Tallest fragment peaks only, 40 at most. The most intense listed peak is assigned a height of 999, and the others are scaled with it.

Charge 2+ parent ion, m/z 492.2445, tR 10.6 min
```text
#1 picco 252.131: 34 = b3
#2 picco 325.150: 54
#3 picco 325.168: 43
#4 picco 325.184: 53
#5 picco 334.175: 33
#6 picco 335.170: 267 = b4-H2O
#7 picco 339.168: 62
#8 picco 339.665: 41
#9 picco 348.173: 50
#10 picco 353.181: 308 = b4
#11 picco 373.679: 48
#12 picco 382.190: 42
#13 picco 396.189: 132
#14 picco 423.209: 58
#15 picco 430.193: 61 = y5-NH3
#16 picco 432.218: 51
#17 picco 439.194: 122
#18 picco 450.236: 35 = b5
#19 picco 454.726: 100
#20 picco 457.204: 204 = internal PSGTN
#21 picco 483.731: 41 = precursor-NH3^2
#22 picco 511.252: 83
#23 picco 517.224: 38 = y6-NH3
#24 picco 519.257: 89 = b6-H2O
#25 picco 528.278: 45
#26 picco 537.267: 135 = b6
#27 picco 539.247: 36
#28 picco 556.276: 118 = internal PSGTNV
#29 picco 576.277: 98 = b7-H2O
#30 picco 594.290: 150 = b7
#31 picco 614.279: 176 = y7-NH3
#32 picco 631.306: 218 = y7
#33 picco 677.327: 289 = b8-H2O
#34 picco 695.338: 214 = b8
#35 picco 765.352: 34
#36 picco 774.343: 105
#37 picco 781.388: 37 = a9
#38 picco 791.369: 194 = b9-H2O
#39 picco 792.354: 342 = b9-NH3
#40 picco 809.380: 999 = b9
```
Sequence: PGPTPSGTNVG
Confidence: 99%
Next best: -
Chemical formula: C41H66N12O16
Calculated mass: 982.4720 Da
Error: +2.5 ppm
Bond coverage: 7 of 10
Precursor neutral mass: 982.474 Da

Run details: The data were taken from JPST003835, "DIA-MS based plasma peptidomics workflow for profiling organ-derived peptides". The sample was obtained from Mus musculus. Sample details: material: pancreas; extract: endogenous peptide extract. Prep note: protease digestion skipped. Data acquired on timsTOF HT.